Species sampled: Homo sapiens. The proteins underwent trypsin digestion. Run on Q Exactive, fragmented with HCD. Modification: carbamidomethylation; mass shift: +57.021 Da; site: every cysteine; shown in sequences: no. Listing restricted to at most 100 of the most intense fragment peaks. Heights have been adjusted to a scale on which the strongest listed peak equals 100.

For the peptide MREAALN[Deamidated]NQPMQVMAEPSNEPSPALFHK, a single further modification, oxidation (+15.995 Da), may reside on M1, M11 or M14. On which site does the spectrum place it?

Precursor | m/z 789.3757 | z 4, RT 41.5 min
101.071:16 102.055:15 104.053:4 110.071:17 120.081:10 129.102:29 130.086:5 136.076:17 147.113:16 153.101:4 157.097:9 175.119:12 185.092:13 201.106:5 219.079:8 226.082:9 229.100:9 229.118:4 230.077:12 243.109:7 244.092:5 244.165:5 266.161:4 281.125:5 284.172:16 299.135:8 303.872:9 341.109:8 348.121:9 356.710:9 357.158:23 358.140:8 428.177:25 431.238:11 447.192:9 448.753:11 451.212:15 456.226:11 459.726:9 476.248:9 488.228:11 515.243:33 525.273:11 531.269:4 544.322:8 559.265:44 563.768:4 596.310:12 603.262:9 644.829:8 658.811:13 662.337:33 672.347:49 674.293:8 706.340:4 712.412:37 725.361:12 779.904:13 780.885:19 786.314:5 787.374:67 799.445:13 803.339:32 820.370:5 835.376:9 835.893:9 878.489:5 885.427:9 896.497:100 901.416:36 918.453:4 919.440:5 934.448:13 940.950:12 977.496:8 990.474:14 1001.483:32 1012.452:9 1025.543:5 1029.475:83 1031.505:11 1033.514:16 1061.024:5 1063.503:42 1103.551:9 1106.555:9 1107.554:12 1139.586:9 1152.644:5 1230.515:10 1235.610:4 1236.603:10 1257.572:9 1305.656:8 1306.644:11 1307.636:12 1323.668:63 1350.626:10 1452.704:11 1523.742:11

Site = M14; peptide = MREAALN[Deamidated]NQPMQVM[Oxidation]AEPSNEPSPALFHK. Looking at y15++ at 835.893, y16++ at 885.427 and b11 at 1257.572, the match is with M14, not with M11. It is M14, and not M1, that fits b6 at 672.347, b7 at 787.374 and b9 at 1029.475.

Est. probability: 0.98
Interpreted peaks: 896.497 [y8] | 1029.475 [b9] | 787.374 [b7] | 1323.668 [y12] | 672.347 [b6] | 559.265 [b5] | 1063.503 [y19++] | 712.412 [y6] | 901.416 [b8] | 515.243 [b9++] | 662.337 [y12++] | 1001.483 [a9] | 129.102 [y1-H2O] | 428.177 [internal EPSN] | 357.158 [internal QPM] | 110.071 [imm H] | 147.113 [y1] | 101.071 [imm Q] | 284.172 [y2] | 451.212 [b8++] | 102.055 [imm E] | 799.445 [y7] | 185.092 [internal PS] | 230.077 [internal N[Deamidated]N] | 940.950 [y17-NH3++] | 448.753 [y8++] | 1523.742 [y14] | 456.226 [internal PMQV] | 1306.644 [y12-NH3] | 488.228 [b4] | 1031.505 [y19-CH4SO++] | 431.238 [y3] | 1452.704 [y13] | 120.081 [imm F] | 835.893 [y15++] | 356.710 [y6++] | 229.100 [internal PM] | 447.192 [internal VM[Oxidation]AE] | 1139.586 [y10] | 885.427 [y16++] | 603.262 [internal PMQVM[Oxidation]] | 1257.572 [b11] | 348.121 [internal M[Oxidation]AE] | 226.082 [internal NE-H2O] | 157.097 [internal PS-CO] | 1012.452 [b9-NH3] | 1305.656 [y12-H2O] | 299.135 [internal PSN] | 674.293 [internal PMQVM[Oxidation]A] | 544.322 [y4] | 219.079 [internal M[Oxidation]A] | 243.109 [internal NQ] | 244.092 [internal NE] | 130.086 [y1-NH3] | 201.106 [internal PM-CO] | 878.489 [y8-H2O] | 281.125 [internal PSN-H2O] | 1025.543 [y9] | 531.269 [a5] | 266.161 [y2-H2O] | 104.053 [imm M] | 229.118 [internal LN[Deamidated]] | 563.768 [b10++]